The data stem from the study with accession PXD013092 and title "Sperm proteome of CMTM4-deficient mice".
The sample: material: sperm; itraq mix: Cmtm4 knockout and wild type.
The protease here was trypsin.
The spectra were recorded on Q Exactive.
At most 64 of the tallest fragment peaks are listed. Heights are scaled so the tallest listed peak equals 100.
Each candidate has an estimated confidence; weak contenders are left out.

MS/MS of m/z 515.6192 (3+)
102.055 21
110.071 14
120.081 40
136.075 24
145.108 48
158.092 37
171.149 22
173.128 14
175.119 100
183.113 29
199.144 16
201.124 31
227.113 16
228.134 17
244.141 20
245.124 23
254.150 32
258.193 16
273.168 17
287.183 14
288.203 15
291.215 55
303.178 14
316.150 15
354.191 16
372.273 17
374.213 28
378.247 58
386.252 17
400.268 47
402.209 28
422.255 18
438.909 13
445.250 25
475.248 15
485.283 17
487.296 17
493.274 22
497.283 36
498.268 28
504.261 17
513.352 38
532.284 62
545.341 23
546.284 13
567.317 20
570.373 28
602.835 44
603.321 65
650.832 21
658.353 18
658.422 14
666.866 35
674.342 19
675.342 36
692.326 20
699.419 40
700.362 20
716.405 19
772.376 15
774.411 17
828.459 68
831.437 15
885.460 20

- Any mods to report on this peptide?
  Yes, namely acetylation on the N-terminus and an iTRAQ 4-plex tag on K12.

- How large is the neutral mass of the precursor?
  Result 1543.836 Da; calc: (m/z − 1.00728) × 3.

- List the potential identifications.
  (ac)-AVQALREELDSK(itraq4) (95%)

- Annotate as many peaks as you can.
  imm E (102.055), whole tag (145.108), y1 (291.215), y2 (378.247), y3 (493.274), y8(2+) (567.317), y9(2+) (602.835), y10-NH3(2+) (658.353), y10(2+) (666.866), y11(2+) (716.405)
Further peaks fit a co-eluting peptide: (itraq4)-AALLGEELASAAGAR [z=3] - y1 (175.119), b2 (287.183), y3 (303.178), y4 (374.213), b3 (400.268), y5 (445.250), b4 (513.352), y6 (532.284), b5 (570.373), y7 (603.321), b6 (699.419), b7 (828.459)